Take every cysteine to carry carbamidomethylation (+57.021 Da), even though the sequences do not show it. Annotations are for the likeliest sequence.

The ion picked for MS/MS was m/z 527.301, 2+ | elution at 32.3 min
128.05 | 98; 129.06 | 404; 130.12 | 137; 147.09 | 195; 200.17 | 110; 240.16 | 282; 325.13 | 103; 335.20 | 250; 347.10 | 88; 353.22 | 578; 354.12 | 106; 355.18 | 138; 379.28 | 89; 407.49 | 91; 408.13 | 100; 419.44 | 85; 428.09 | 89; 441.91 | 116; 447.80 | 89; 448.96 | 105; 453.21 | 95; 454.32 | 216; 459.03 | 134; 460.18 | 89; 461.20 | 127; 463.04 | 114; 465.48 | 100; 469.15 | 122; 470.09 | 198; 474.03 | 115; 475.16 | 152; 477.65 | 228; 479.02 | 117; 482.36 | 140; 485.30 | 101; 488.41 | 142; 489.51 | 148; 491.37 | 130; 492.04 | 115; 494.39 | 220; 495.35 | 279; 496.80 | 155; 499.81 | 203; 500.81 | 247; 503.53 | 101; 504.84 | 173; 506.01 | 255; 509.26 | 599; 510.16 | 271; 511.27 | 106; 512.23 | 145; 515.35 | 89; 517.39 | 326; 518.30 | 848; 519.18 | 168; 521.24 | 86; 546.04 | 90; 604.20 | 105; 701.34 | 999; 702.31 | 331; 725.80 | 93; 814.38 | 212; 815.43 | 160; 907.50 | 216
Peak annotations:
| m/z | ion |
|---|---|
| 147.09 | y1+ |
| 347.10 | y3+ |
| 475.16 | y4+ |
| 604.20 | y5+ |
| 701.34 | y6+ |
| 814.38 | y7+ |
| 240.16 | b2+ |
| 353.22 | b3+ |
| 907.50 | b8+ |
| 129.06 | y1-H2O+ |
| 335.20 | b3-H2O+ |
| 325.13 | a3+ |
| 518.30 | parent-H2O++ |
| 354.12 | b3+ 13C |
| 702.31 | y6+ 13C |
Putative peptide: [Gln->pyro-Glu]-QKLPEKAEK [firm]
Modifications: cyclisation to pyroglutamate on the N-terminus; Formula: C47H80N12O15; Monoisotopic mass: 1052.5866 Da; Bonds covered: 6 of 8

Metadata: Proteins were subjected to digestion with trypsin. Fragmentation: HCD. Low-resolution MS/MS; allow 0.5 m/z on fragment masses.